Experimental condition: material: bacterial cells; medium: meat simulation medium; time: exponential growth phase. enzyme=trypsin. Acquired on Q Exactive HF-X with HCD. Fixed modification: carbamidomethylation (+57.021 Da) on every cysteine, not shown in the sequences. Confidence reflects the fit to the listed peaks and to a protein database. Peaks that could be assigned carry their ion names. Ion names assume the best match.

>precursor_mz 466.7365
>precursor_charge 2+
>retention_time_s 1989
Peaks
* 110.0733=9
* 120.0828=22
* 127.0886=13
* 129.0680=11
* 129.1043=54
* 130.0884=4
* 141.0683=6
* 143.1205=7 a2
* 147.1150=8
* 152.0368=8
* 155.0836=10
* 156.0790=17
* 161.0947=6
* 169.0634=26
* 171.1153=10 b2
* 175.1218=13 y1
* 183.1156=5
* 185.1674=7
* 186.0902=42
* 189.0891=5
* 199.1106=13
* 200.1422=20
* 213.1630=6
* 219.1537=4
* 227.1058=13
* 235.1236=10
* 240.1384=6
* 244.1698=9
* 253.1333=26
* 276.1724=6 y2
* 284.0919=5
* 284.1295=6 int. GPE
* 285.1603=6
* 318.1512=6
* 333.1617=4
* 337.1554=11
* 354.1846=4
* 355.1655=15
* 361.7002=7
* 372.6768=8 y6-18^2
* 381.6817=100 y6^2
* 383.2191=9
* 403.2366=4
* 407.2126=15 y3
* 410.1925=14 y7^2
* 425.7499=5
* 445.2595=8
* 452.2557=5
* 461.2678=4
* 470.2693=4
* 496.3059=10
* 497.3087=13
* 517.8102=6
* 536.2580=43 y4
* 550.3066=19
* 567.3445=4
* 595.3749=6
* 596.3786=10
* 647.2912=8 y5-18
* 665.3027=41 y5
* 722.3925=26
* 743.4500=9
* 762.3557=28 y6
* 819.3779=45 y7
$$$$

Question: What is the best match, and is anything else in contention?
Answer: LGPEEMTR [confident, 99%]

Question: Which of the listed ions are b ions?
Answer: b2.

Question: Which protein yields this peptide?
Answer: DNA-directed RNA polymerase subunit beta (rpoB, A0AB35G0Y6, Leuconostoc gelidum), residues 802 to 809; it is shared, with other genes numbering 2.